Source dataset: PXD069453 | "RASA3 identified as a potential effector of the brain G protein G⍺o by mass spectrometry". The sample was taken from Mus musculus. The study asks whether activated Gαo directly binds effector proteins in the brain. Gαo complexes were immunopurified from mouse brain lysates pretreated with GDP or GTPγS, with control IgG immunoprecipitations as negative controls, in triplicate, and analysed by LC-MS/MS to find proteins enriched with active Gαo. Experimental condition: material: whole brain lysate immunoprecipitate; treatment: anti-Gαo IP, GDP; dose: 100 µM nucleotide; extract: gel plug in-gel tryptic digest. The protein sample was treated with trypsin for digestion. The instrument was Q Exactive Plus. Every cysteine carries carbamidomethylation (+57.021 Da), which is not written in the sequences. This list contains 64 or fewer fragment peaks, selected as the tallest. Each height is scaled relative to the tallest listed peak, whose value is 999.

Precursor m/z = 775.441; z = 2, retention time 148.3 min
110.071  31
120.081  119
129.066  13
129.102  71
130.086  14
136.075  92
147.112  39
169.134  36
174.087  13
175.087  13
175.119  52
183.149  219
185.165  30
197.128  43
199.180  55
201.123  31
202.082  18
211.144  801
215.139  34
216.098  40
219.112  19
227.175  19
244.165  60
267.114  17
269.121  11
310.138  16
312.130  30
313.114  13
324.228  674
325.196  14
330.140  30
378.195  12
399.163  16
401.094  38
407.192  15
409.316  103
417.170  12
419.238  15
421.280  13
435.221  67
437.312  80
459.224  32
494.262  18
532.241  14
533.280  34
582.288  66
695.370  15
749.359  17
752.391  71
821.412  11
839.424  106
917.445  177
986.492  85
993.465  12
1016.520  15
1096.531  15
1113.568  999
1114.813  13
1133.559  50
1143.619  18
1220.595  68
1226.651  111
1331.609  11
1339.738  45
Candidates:
1. PLIIPVPASENPFR [almost certain, 99%]
Monoisotopic mass: 1548.8664 Da
Explained intensity: 73%
Backbone bonds with an ion: 9 of 13
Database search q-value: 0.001
Protein: Guanine nucleotide-binding protein G(I)/G(S)/G(O) subunit gamma-4 (Gng4, P50153)
Protein's organism: Mus musculus
Termini: one end was not made by the enzyme
Residues whose order the peaks leave open: P1-L2, P7-A8, S9-E10, P12-F13
Identified fragments: y10 = 1113.568, b2 = 211.144, b3 = 324.228, a2 = 183.149, y8 = 917.445, imm F = 120.081, y11 = 1226.651, a4 = 409.316, b4 = 437.312, internal LI-CO = 199.180, y1 = 175.119, y12 = 1339.738, internal PV = 197.128, internal PV-CO = 169.134, y4 = 533.280, y8++ = 459.224, internal LI = 227.175, y6 = 749.359, y10-NH3 = 1096.531, y9 = 1016.520, y3 = 419.238